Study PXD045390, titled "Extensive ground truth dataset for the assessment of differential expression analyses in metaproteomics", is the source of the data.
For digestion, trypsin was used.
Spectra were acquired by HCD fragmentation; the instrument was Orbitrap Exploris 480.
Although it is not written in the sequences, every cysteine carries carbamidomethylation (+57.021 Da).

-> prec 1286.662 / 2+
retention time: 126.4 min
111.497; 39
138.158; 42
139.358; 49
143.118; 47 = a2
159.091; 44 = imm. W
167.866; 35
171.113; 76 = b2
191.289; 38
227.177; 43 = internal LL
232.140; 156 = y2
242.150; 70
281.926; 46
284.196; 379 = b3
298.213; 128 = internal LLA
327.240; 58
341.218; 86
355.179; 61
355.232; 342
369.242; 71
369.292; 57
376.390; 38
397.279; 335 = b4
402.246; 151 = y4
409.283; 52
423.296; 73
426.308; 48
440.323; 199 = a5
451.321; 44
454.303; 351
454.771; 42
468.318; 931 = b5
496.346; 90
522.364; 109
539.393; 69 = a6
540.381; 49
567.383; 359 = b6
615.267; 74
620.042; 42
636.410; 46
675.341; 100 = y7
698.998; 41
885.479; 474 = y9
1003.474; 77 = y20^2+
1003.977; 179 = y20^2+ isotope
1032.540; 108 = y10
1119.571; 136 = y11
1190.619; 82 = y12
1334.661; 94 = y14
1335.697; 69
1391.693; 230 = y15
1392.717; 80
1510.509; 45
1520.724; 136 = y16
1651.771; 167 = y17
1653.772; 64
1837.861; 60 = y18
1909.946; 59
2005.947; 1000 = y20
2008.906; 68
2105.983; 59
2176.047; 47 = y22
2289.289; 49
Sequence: AVLLAVPAWMEGGSASFPLGTDAVGR (almost certain, 99%)
PTMs: none
Formula: C116H182N30O34S
Calculated monoisotopic mass: 2571.3155 Da
Bond coverage: 17 of 25
Order not fixed by the main ion series: A1-V2, P7-A8, G13-S14, P18-L19, G20-D22, A23-V24, G25-R26